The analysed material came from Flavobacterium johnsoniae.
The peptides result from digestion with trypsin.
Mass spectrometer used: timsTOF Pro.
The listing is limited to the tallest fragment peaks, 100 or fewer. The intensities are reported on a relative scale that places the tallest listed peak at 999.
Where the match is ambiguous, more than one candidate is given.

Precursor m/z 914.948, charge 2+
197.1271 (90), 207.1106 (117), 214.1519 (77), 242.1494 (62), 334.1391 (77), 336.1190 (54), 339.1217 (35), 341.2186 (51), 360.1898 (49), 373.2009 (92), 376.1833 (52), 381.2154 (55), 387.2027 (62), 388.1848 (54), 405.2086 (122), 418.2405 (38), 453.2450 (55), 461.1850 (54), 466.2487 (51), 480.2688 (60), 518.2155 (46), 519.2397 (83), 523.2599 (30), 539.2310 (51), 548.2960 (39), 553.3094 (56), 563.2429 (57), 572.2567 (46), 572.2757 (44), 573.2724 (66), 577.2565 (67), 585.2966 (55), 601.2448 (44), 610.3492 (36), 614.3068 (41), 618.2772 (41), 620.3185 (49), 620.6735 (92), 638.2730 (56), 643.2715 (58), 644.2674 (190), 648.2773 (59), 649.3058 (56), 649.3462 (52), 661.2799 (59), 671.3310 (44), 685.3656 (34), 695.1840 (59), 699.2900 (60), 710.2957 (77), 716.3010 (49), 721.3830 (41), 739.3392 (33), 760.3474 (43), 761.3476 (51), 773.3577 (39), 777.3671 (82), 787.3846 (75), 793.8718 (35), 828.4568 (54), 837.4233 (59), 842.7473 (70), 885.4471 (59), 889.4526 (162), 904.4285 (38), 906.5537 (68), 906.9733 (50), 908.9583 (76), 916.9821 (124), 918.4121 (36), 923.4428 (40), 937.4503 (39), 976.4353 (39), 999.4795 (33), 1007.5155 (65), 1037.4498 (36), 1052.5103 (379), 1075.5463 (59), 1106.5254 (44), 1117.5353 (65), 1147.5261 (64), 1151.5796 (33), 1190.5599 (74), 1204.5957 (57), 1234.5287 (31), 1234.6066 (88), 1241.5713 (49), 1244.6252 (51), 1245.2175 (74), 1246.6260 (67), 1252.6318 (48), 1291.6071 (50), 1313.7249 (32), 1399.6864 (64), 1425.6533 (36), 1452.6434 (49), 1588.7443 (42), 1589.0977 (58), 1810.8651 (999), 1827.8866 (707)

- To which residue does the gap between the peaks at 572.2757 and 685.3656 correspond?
  Taking the difference yields 113.0899, in agreement with leucine or isoleucine (L/I), residue mass 113.0841.

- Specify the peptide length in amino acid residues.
  Its length is 15 residues.

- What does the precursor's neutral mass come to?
  By the relation M = (m/z − 1.00728) × 2, M is 1827.881 Da.

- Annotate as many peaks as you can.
  572.2757,y4
685.3656,y5
889.4526,y7
1052.5103,y8
1151.5796,y9
1252.6318,y10
242.1494,b2
405.2086,b3
577.2565,b5
777.3671,b7
1234.6066,y10-H2O
387.2027,b3-H2O
388.1848,b3-NH3
661.2799,b6-NH3
760.3474,b7-NH3
214.1519,a2

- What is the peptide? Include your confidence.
  QIYGDTVYGFLFDYK (confident)

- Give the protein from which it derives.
  Transcriptional regulator, AraC family (SAMN05444388_108118, A0A1M5REC4), residues 224 to 238; the same sequence is also encoded elsewhere (other genes: 1).

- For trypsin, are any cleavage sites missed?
  Missed sites: 0.

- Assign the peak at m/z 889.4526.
  m/z: 889.4526 | Ion: y7 | Description: the last 7 residues (GFLFDYK), charge 1+